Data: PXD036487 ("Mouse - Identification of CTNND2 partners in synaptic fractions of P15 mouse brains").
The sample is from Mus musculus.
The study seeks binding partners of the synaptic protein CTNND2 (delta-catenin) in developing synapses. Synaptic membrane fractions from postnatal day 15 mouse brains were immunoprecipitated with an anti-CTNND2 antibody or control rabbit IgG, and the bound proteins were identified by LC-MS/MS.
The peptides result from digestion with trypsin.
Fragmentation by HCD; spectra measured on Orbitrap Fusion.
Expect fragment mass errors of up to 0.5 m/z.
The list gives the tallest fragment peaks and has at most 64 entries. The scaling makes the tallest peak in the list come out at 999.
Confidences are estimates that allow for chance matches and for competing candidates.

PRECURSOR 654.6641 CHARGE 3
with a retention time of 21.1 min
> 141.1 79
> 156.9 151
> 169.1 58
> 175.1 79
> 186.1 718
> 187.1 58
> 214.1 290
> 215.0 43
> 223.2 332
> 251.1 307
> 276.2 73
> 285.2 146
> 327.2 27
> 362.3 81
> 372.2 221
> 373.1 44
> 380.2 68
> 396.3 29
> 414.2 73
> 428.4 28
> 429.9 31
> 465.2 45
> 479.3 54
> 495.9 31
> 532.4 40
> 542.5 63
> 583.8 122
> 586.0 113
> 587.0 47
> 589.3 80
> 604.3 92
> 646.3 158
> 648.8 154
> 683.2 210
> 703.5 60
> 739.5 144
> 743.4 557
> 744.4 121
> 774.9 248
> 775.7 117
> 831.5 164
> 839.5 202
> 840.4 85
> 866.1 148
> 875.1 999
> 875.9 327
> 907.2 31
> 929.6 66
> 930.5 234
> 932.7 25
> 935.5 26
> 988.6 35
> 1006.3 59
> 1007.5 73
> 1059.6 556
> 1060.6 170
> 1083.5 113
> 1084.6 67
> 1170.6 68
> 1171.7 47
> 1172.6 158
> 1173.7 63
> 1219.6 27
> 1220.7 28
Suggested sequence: NVAEALGHSPKDPGGGGGSVR
Match probability: 99%
Molecular formula: C81H132N28O29
Explained intensity: 57%
Precursor neutral mass: 1960.970 Da
Order not shown by the fragments: N1-V2, G7-H8, P10-K11, G16-V20
Explained peaks: 175.1 y(1), 186.1 a(2), 214.1 b(2), 285.2 b(3), 362.3 y(12) 3+, 372.2 y(9) 2+, 396.3 b(4)-H2O, 414.2 b(4), 429.9 y(10) 2+, 532.4 y(6), 542.5 y(12) 2+, 583.8 y(19) 3+, 586.0 y(13) 2+, 589.3 y(7), 646.3 y(8), 648.8 precursor-H2O 3+, 683.2 y(15) 2+, 739.5 y(16) 2+, 743.4 y(9), 774.9 y(17) 2+, 839.5 y(18) 2+, 866.1 y(19)-H2O 2+, 875.1 y(19) 2+, 1083.5 y(12), 1084.6 y(12) M+1, 1170.6 y(13), 1171.7 y(13) M+1, 1219.6 b(12)